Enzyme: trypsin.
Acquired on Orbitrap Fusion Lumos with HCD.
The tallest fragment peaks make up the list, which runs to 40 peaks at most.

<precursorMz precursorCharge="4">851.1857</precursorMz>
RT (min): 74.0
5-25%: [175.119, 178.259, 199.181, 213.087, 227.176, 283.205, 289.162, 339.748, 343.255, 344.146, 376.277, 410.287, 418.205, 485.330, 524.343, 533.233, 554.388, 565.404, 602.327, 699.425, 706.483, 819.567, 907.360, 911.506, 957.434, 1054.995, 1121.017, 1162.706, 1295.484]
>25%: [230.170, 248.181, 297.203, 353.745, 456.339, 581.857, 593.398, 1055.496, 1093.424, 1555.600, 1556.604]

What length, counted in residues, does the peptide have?
Residues: 26.

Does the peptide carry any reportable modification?
Yes. Modification(s): a TMT 6/10/11-plex tag on the N-terminus and a TMT 6/10/11-plex tag on K12.

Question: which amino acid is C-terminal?
It is arginine (R).

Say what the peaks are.
y1 +R	175.12
y2 +N	289.16
y3 +E	418.21
y4 +D	533.23
y8	907.36
y10 +GE	1093.42
y12 +SD	1295.48
y14 +PY	1555.60
y17 2+ +PVK[TMT6plex]	1055.00
b1 +[TMT6plex]-L	343.26
b2 +L	456.34
b3 +H	593.40
b3 2+	297.20
b4 +L	706.48
b4 2+	353.75
b5 +L	819.57
b5 2+	410.29
b7 2+ +LD	524.34
b8 +D	1162.71
b8 2+	581.86
a3	565.40
int. LL-CO	199.18
int. LL	227.18
int. LDD	344.15
int. PVK[TMT6plex]	554.39
intact tag	230.17
y17 2+ iso1	1055.50
y14 iso1	1556.60

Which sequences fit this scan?
1. [TMT6plex]-LLHLLLDDMPVK[TMT6plex]PYSDGEGGMEDENR (confidence 0.99)

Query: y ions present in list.
y1, y2, y3, y4, y8, y10, y12, y14 and y17.

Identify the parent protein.
Nucleoporin 205 (Nup205, A0A8C2QIQ7), residues 1186 to 1211 (shared; other genes: 1).

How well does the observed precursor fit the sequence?
+2.6 ppm, based on a calculated m/z of 851.1835.

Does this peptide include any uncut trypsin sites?
The peptide contains none.